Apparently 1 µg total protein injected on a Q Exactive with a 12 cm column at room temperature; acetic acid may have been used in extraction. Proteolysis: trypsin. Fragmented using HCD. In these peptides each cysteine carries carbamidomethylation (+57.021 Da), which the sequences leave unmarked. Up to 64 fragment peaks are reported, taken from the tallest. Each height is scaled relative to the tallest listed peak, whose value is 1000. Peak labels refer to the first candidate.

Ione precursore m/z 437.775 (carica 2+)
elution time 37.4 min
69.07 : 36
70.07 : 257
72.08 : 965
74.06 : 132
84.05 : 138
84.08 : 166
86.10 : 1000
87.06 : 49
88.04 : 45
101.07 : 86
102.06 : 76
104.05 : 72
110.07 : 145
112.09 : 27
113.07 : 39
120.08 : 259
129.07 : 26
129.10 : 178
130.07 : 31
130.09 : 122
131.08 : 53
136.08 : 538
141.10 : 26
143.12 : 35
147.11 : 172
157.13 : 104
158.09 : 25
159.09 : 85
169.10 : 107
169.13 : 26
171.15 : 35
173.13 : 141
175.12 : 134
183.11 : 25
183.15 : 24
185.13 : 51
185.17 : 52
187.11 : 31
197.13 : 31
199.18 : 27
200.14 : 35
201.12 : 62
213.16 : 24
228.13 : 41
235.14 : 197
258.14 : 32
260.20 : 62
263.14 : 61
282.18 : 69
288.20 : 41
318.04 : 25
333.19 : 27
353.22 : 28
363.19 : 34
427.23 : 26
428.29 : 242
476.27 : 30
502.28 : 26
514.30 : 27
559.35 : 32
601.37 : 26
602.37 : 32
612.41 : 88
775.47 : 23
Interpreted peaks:
147.11 → y1
260.20 → y2
428.29 → y4
612.41 → y6
775.47 → y7
263.14 → b2
129.10 → y1-18
130.09 → y1-17
235.14 → a2
141.10 → internal PA-28
157.13 → internal AI-28
169.10 → internal PA
185.13 → internal AI
282.18 → internal AIP
353.22 → internal AIPA
70.07 → imm(P)
72.08 → imm(V)
84.08 → imm(K-17)
86.10 → imm(L/I)
136.08 → imm(Y)
Peptide: VYAIPAIK
Match probability: 95%
Next best: -
Intensity explained: 65%
Bond coverage: 5 of 7
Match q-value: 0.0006
Observed mass: 873.535 Da
Order taken from the database: A3-I4, P5-A6